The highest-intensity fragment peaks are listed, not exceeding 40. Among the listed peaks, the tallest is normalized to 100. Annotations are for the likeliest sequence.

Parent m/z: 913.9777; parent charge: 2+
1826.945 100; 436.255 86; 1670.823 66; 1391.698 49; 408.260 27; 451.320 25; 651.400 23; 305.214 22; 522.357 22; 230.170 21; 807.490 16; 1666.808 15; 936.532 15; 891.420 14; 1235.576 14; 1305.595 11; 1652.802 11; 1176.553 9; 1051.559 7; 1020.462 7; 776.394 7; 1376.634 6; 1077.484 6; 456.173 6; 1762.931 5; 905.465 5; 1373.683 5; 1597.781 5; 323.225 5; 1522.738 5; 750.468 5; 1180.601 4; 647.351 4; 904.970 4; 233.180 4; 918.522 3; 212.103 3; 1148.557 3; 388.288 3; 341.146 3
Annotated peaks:
451.320 → y1
522.357 → y2
651.400 → y3
750.468 → y4
807.490 → y5
936.532 → y6
1051.559 → y7
1180.601 → y8
1391.698 → y10
436.255 → b1
647.351 → b3
776.394 → b4
891.420 → b5
1020.462 → b6
1077.484 → b7
1176.553 → b8
1305.595 → b9
1376.634 → b10
918.522 → y6-H2O
1373.683 → y10-H2O
408.260 → a1
1148.557 → a8
904.970 → p-H2O++
905.465 → p-NH3++
1826.945 → p
212.103 → internal-PN
341.146 → internal-PNE
456.173 → internal-PNED
305.214 → tag ion
Peptide: (+304.21)-MPNEDEGVEAK(+304.21) [0.99]
Mods: a TMTpro tag on the N-terminus and a TMTpro tag on K11
Monoisotopic mass: 1825.9377 Da
Precursor mass error: +1.7 ppm
Share of listed intensity explained: 76%
Cleavages seen: 9 of 10
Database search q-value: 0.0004

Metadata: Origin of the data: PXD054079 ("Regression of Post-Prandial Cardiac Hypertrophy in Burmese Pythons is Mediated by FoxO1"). The biological material was derived from Python bivittatus. Recorded for this sample: material: heart ventricle tissue; mixed: pooled feeding timepoints (TMT multiplex). Protein digestion was performed with trypsin. These spectra were measured on Q Exactive HF-X. Peaks come from MaxQuant's processed lists, in which most multiply charged fragments are given as 1+.